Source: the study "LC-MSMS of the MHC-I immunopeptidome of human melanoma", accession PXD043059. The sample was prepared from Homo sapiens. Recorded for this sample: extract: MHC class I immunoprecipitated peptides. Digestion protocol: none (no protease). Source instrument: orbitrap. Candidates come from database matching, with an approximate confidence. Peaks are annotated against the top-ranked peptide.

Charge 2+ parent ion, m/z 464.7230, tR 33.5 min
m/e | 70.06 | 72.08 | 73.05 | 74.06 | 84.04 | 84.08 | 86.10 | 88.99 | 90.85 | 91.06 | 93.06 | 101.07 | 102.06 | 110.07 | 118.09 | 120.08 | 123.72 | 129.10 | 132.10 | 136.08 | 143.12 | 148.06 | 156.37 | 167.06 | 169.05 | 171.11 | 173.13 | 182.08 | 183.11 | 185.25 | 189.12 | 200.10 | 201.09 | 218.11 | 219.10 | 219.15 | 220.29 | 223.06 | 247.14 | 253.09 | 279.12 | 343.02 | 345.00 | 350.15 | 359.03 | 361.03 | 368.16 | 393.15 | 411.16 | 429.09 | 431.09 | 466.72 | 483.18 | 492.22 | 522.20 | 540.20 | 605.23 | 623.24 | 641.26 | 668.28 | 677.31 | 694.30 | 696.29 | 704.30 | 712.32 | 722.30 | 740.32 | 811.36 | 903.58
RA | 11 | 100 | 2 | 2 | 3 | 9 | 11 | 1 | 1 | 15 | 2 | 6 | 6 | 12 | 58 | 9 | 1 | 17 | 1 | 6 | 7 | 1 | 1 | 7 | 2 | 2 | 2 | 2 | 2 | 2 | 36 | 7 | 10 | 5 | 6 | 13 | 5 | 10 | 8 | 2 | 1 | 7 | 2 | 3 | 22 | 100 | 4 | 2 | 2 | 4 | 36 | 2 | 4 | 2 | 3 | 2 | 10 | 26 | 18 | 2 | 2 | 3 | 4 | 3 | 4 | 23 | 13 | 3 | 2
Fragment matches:
ion	m/z
imm. V	72.08
imm. T	74.06
imm. E-H2O	84.04
a1	102.06
imm. H	110.07
y1	118.09
y2-H2O	171.11
y2	189.12
int HD	253.09
b3-H2O	350.15
b3	368.16
int THDG	411.16
b4	483.18
b5-H2O	522.20
b5	540.20
b6-H2O	623.24
b6	641.26
a7	712.32
b7-H2O	722.30
b7	740.32
b8	811.36
Sequence: ETHDGTVAV, almost certain, 99%
Calculated mass: 927.4298 Da
Precursor error: +1.8 ppm
Backbone bonds with an ion: 6 of 8
Protein match: TRAF2 and NCK-interacting protein kinase (TNIK, Q9UKE5)
Protein's organism: Homo sapiens
Measured neutral mass: 927.431 Da